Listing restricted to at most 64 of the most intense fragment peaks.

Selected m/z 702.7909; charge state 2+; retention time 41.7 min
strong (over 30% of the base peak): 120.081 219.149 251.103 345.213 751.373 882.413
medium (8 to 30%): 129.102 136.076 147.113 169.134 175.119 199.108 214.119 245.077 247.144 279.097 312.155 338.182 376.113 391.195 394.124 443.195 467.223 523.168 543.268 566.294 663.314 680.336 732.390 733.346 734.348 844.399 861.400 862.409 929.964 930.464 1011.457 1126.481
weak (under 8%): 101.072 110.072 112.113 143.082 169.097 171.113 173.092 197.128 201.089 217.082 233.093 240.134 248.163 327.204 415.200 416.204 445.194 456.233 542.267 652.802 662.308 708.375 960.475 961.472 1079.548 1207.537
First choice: DYDEMANVEYR
Estimated probability: 0.99
Modifications: none
Molecular formula: C59H85N15O23S
Monoisotopic mass: 1403.5663 Da
Matched intensity: 45%
Protein's organism: Myxococcus xanthus
Neutral mass: 1403.567 Da
Assignments: {"y1": 175.119, "y2": 338.182, "y3": 467.223, "y4": 566.294, "y5": 680.336, "y6": 751.373, "y7": 882.413, "y8": 1011.457, "y9": 1126.481, "b2": 279.097, "b3": 394.124, "b4": 523.168, "y5-17": 663.314, "y6-17": 734.348, "b3-18": 376.113, "a2": 251.103, "int(NV)": 214.119, "int(DE-28)": 217.082, "int(DE)": 245.077, "Imm-Y": 136.076}

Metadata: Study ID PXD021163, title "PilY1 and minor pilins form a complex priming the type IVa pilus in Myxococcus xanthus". Organism(s): Myxococcus xanthus DK 1622. Protein cleavage by trypsin. The instrument in this experiment was Q Exactive.